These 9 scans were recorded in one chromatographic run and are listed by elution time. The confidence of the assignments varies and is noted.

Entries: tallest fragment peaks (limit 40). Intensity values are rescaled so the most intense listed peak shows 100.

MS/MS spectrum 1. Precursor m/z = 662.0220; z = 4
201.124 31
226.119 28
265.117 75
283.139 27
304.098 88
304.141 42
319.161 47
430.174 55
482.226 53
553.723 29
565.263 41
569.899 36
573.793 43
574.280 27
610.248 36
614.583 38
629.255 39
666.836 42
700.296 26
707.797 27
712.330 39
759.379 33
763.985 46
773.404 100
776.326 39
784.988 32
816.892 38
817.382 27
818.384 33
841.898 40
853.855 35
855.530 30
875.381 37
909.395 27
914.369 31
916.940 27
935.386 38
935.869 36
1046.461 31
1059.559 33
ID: YEHFDKGDYQDHGNYFM(ox)YGDK [good]
Modifications: oxidation on M17; Monoisotopic mass: 2644.0601 Da; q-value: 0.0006; Source protein: Uncharacterized protein (pdam_00012809, A0A3M6T7Y9); Stretches of unproven order: Y1-E2, F4-N14, G19-K21
Fragment matches:
mz,ion
265.117,a2
430.174,b3
482.226,y4
319.161,y3
565.263,y5-CH4SO
629.255,y5
776.326,y6
712.330,y6-CH4SO
935.386,b15 2+
853.855,b14 2+
784.988,y19 3+
1046.461,y9-CH4SO

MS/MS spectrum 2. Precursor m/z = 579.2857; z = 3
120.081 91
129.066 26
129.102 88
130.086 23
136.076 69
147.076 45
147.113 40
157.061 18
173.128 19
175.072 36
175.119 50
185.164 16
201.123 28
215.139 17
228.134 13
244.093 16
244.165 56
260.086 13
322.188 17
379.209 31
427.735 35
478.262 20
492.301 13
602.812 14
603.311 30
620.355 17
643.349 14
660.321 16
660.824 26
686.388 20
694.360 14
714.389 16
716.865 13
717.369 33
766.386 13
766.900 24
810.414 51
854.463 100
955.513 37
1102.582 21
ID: SSSSGDLFTPHQAFVR [firm]
Modifications: none; Monoisotopic mass: 1734.8325 Da; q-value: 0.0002; Stretches of unproven order: G5-L7, A13-V15
Fragment matches:
mz,ion
854.463,y7
120.081,imm(F)
175.119,y1
147.076,a2
955.513,y8
175.072,b2
427.735,y7 2+
379.209,y6 2+
1102.582,y9
478.262,y8 2+
157.061,b2-H2O
620.355,y5
244.093,b3-H2O
694.360,y12 2+
260.086,int SGD
492.301,y4

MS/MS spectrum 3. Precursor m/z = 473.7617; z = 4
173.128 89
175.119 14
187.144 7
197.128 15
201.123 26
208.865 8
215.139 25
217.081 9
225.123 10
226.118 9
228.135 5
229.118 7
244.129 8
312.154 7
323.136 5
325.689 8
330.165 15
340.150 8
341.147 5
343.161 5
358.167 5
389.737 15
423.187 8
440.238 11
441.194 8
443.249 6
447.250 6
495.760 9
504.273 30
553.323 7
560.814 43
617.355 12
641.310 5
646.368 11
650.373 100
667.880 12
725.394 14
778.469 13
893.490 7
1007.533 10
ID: TVELDTLLNDKPIQHR [firm]
Modifications: none; Monoisotopic mass: 1891.0163 Da; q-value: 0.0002; Stretches of unproven order: T1-V2, Q14-H15
Fragment matches:
mz,ion
650.373,y5
173.128,a2
560.814,y9 2+
504.273,y8 2+
201.123,b2
215.139,int TL
330.165,b3
197.128,int TL-H2O
389.737,y6 2+
725.394,y12 2+
175.119,y1
778.469,y6
617.355,y10 2+
667.880,y11 2+
440.238,y3
1007.533,y8
495.760,y8-NH3 2+
217.081,int DT
244.129,int DK
325.689,y5 2+
893.490,y7
312.154,b3-H2O
553.323,y4
187.144,int TL-CO
229.118,int VE
447.250,y7 2+
443.249,b4
343.161,int LND
228.135,int LN
641.310,b6-H2O

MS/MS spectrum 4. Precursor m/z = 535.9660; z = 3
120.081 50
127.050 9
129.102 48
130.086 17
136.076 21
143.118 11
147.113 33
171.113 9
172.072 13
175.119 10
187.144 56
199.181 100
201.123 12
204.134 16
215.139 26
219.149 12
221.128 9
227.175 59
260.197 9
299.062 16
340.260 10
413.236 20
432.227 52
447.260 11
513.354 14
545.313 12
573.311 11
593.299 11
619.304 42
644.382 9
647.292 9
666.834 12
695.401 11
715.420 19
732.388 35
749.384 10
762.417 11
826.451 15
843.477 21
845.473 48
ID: TLVFTGAELLNKDGK [good]
Modifications: none; Monoisotopic mass: 1604.8774 Da; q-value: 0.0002; Stretches of unproven order: T1-L2, V3-F4, T5-N11, K12-D13
Fragment matches:
mz,ion
187.144,a2
120.081,imm(F)
129.102,y1-H2O
147.113,y1
215.139,b2
130.086,y1-NH3
204.134,y2
573.311,y11 2+
447.260,y4

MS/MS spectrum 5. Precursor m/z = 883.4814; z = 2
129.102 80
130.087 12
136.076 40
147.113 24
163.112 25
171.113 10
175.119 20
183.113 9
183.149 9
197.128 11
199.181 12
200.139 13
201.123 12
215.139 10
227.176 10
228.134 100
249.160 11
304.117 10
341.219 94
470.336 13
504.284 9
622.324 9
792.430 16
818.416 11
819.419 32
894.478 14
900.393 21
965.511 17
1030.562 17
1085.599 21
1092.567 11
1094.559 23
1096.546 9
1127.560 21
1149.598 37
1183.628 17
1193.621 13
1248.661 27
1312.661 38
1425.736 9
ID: INLIYGGGSVGLM(ox)GTVAK [good]
Modifications: oxidation on M13; Monoisotopic mass: 1764.9444 Da; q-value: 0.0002; Stretches of unproven order: I1-N2, G7-V10, G11-L12, M13-A17
Fragment matches:
mz,ion
228.134,b2
341.219,b3
129.102,y1-H2O
136.076,imm(Y)
1312.661,y14
1149.598,y13
1248.661,y14-CH4SO
147.113,y1
1085.599,y13-CH4SO
792.430,y8
200.139,a2
199.181,int LI-CO
130.087,y1-NH3
201.123,y2-NH3
1092.567,y12
171.113,int GL
227.176,int LI
504.284,int NLIY
1425.736,y15
622.324,y6
Probable co-eluting peptide: VKPGISDLSDDPTQVEAYM(ox)NPLLK, 3+, precursor 882.79. Ions: y4 470.336, y7 894.478, y8 965.511, y9 1094.559, b11 1127.560, y10 1193.621

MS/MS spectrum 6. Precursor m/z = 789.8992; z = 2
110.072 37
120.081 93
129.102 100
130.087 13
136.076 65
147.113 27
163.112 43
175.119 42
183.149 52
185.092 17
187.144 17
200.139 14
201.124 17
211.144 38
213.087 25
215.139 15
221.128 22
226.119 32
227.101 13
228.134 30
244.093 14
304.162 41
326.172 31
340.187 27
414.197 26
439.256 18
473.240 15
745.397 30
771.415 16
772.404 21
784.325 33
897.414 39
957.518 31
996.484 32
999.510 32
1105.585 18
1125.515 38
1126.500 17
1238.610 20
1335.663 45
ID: DKPLEVLSMFDER [firm]
Modifications: none; Monoisotopic mass: 1577.7759 Da; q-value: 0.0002; Source protein: Uncharacterized protein (PMEA_00004039, A0AAU9WDZ7); Stretches of unproven order: D1-K2, L4-E5, S8-D11
Fragment matches:
mz,ion
120.081,imm(F)
1335.663,y11
175.119,y1
304.162,y2
897.414,y7
784.325,y6
226.119,b2-H2O
996.484,y8
340.187,int PLE
1238.610,y10
439.256,int PLEV
227.101,b2-NH3

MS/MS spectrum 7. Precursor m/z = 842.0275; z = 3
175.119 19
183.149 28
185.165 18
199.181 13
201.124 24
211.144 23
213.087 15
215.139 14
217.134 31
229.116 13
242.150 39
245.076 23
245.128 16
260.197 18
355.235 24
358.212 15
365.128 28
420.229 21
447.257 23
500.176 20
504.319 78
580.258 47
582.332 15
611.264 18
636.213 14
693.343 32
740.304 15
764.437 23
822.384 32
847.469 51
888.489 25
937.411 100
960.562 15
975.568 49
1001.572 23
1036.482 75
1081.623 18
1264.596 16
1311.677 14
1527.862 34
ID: GFC(cam)FVEFEDEDIVDELC(cam)C(cam)IK [fair]; or GFC(cam)FVEFEDEDIVDELC(cam)C(cam)LK [speculative]
The sequence fits with Ile and with Leu.
Fragment matches under the best match:
mz,ion
937.411,y7
1036.482,y8
580.258,y4
822.384,y6
693.343,y5
365.128,b3
420.229,y3
260.197,y2
611.264,b5
1264.596,y10
740.304,b6

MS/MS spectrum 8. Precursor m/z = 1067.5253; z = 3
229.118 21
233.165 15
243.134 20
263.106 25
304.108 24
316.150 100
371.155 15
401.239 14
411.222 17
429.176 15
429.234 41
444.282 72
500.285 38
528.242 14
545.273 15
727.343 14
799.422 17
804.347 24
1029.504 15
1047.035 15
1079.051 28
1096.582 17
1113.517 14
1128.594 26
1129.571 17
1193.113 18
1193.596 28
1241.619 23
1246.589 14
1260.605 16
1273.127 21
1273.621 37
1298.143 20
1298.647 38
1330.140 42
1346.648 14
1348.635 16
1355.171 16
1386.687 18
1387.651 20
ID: SLDLLNC(cam)EVTTIEDYRAEIFNM(ox)IPSLK [good]
Modifications: carbamidomethylation on C7 and oxidation on M22; Monoisotopic mass: 3199.5781 Da; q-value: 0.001; Source protein: Uncharacterized protein (PMEA_00035379, A0AAU9W6Y0); Stretches of unproven order: S1-D3, I12-D14, Y15-I23, P24-K27
Fragment matches:
mz,ion
316.150,b3
444.282,y4
1330.140,y22 2+
429.234,b4
1298.647,y22-CH4SO 2+ 13C
1273.621,y21 2+ 13C
1079.051,y18 2+
1128.594,y19 2+
1273.127,y21 2+
229.118,int LD
1298.143,y22-CH4SO 2+
243.134,int IE
1193.113,y20 2+
1386.687,y23 2+
1096.582,y19-CH4SO 2+
799.422,y13 2+
411.222,b4-H2O
1246.589,b11
401.239,a4

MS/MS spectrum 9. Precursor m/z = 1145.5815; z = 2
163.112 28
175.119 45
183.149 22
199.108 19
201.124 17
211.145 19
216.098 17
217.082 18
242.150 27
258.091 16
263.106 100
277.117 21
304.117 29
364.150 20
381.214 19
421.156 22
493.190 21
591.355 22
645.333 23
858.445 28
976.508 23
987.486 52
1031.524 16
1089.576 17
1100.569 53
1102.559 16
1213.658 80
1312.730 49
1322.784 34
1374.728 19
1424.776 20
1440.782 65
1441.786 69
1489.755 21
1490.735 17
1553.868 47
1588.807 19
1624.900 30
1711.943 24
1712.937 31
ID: VEPATGFVDGDLIESFLDLPR [good]
Modifications: none; Monoisotopic mass: 2289.1529 Da; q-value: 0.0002; Stretches of unproven order: V1-E2, P3-F7, G10-L12, E14-P20
Fragment matches:
mz,ion
175.119,y1
976.508,y8
1489.755,y13
1588.807,y14
1374.728,y12
1089.576,y9
201.124,a2
1031.524,y19 2+

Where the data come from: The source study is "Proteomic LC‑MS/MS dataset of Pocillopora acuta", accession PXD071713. The sample comes from Pocillopora acuta. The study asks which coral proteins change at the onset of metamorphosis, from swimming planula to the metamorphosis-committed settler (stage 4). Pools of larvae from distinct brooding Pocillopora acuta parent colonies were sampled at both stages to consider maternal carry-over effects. The sample: material: whole larvae (pool of 10); time: stage 4 settler. Digestion enzyme: trypsin. Instrument and fragmentation method: Q Exactive HF, HCD.